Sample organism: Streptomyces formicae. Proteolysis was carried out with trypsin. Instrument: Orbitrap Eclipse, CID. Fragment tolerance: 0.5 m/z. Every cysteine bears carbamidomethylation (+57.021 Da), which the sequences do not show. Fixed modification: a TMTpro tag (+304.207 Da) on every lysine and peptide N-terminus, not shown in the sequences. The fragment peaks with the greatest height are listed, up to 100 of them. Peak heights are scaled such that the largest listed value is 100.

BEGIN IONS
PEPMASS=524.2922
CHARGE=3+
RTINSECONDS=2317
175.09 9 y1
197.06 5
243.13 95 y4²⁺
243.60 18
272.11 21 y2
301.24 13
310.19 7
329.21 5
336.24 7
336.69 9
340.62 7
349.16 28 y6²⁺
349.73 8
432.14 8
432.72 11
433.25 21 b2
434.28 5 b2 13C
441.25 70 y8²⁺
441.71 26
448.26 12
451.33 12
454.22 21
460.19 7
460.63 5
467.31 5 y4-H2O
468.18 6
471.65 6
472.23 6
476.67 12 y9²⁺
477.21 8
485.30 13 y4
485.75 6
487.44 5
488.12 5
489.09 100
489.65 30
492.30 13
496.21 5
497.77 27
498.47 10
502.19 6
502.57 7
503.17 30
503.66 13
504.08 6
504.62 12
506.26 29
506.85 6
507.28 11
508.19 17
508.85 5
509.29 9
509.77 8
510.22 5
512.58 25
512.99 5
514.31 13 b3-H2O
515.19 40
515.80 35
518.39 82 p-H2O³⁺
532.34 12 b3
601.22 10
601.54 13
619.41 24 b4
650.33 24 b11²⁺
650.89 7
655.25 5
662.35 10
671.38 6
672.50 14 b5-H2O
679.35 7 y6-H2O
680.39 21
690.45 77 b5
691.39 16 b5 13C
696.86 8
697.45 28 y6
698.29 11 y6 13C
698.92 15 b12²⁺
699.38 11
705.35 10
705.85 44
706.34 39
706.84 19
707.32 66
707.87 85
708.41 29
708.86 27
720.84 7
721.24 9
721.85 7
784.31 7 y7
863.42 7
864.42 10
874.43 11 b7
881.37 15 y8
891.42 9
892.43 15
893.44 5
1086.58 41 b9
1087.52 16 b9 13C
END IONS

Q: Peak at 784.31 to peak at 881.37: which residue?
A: A residue mass of 97.05, that of proline (P), matches the observed gap of 97.06.

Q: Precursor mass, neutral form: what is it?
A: That works out to 1569.855 Da: (m/z − 1.00728) × 3.

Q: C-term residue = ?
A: That is arginine (R).

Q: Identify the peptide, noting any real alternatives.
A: GAVSAPSPDGRPR
Assignment confidence: 0.99

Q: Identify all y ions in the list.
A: y1, y2, y4, y6, y7, y8 and y9.

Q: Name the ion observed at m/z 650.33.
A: Ion: b11²⁺. m/z: 650.33. Corresponds to the first 11 residues (GAVSAPSPDGR), charge 2+.

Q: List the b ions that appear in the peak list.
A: b2, b3, b4, b5, b7, b9, b11 and b12.